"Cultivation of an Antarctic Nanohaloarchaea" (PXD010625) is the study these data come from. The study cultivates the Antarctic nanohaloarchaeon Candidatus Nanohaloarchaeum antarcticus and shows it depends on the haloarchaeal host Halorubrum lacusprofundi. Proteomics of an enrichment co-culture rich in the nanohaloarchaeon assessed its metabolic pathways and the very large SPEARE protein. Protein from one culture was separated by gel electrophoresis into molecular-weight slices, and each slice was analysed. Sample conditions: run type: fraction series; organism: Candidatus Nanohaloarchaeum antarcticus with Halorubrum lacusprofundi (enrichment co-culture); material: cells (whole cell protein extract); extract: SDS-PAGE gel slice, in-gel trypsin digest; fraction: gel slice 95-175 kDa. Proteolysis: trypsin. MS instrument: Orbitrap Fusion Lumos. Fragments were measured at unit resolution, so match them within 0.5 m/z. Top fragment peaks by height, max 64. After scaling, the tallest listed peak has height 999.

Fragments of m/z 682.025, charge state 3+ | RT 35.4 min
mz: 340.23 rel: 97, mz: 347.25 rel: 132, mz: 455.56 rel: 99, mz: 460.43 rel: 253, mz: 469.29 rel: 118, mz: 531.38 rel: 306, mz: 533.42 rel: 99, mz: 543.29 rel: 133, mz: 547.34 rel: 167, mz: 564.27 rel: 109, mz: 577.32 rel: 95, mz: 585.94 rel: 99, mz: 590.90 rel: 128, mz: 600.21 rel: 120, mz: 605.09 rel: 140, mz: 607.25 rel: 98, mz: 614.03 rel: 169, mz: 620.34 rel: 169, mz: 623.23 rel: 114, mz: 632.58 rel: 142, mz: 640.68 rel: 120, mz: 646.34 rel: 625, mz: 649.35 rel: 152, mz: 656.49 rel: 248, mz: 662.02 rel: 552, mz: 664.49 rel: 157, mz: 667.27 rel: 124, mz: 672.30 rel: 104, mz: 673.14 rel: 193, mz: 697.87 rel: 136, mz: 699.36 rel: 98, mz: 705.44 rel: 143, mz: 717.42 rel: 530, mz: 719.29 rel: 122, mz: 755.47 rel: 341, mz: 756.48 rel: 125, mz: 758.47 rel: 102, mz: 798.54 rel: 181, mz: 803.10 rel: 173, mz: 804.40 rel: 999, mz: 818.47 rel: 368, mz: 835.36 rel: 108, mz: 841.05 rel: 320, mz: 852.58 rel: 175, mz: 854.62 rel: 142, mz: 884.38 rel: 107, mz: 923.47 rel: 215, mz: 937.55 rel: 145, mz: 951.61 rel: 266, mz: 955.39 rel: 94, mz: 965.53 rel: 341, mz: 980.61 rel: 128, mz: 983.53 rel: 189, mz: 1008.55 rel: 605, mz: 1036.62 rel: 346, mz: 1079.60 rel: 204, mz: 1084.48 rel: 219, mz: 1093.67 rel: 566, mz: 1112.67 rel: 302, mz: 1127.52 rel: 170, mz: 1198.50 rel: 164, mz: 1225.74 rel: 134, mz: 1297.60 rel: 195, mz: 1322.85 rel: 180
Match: (cam)-IGAPHSVVFAGFSADALATR, probability 0.35; alternatively IGAPH(cam)SVVFAGFSADALATR, probability 0.35
Peak labels under the best match: 347.25: y3, 460.43: y4, 531.38: y5, 533.42: b5, 547.34: b11^2+, 614.03: y12^2+, 620.34: b6, 646.34: y6, 664.49: b13^2+, 717.42: y7, 804.40: y8, 818.47: b8, 937.55: y19^2+ or a9, 951.61: y9, 965.53: b9, 1008.55: y10, 1036.62: b10, 1079.60: y11, 1093.67: b11